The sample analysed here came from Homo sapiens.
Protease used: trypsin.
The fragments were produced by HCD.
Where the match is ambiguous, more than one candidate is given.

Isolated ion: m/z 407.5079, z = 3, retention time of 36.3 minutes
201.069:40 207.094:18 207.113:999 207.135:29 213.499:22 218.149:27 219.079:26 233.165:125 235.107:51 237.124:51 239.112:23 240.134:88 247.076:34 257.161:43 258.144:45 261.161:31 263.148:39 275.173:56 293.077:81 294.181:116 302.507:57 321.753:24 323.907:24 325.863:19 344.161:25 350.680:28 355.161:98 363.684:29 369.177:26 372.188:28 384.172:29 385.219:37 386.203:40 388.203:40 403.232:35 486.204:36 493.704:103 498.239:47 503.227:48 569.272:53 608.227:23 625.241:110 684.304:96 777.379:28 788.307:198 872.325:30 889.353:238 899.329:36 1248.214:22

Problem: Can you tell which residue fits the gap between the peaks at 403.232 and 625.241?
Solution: The gap equals 222.009 and corresponds to cysteine (C) with cysteinylation, which has a residue mass of 222.013.

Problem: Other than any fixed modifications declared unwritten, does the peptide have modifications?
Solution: Yes. Modification list: cysteinylation on C6.

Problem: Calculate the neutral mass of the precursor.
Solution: With 1.00728 as the proton mass, (m/z − 1.00728) × 3 = 1219.502 Da.

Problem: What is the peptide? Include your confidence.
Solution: SFPTYC(cys)QQK - 0.90

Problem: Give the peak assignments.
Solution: 207.113 a2; 235.107 b2; 257.161 y2-H2O; 258.144 y2-NH3; 275.173 y2; 385.219 y3-H2O; 386.203 y3-NH3; 403.232 y3; 493.704 y7++; 625.241 y4; 788.307 y5; 872.325 y6-NH3; 889.353 y6

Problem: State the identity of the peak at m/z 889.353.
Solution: The ion y6 accounts for m/z 889.353: the last 6 residues (TYCQQK), charge 1+.

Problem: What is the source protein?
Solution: Complement factor I (CFI, P05156), residues 81 to 89.

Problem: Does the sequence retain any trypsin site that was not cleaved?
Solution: No, none.

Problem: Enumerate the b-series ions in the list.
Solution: b2.